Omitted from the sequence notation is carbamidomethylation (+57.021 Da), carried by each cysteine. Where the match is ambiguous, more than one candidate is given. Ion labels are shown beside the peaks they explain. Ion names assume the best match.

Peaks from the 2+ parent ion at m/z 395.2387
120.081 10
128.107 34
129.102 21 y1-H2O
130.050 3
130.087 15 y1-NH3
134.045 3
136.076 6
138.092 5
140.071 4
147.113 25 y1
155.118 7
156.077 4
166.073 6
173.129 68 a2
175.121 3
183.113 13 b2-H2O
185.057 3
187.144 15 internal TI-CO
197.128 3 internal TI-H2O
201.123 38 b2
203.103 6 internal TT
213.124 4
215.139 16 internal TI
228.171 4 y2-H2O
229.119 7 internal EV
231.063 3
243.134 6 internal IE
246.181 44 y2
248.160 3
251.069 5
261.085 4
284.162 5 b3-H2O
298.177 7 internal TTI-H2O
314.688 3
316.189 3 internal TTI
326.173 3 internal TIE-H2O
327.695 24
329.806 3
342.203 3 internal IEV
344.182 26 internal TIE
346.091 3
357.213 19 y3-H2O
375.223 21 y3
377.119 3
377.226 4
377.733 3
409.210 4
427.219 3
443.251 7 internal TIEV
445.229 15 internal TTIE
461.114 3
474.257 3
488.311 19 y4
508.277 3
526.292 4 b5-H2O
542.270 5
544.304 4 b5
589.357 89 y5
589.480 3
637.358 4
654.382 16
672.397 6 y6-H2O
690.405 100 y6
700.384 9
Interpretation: VTTIEVK
Assignment confidence: 0.99
Runners-up: none
Mods: none
Formula: C35H64N8O12
Monoisotopic mass: 788.4644 Da
Bonds covered: 6 of 6
Source protein: 1,3-beta-glucanosyltransferase (AO090023000474, Q2UHE9)
Protein positions: 22-28
Species: Aspergillus oryzae
Neutral mass: 788.463 Da
Termini: one end was not made by the enzyme
Order not fixed by the main ion series: none

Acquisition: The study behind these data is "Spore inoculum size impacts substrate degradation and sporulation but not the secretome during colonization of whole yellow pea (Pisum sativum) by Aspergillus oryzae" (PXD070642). The study covers Lathyrus oleraceus and Aspergillus oryzae RIB40. Conditions of this sample: material: aqueous extract of colonized pea; time: 7 days; medium: whole yellow pea (solid-state fermentation). Digestion was done with trypsin. The experiment used Orbitrap Exploris 480 as its mass spectrometer.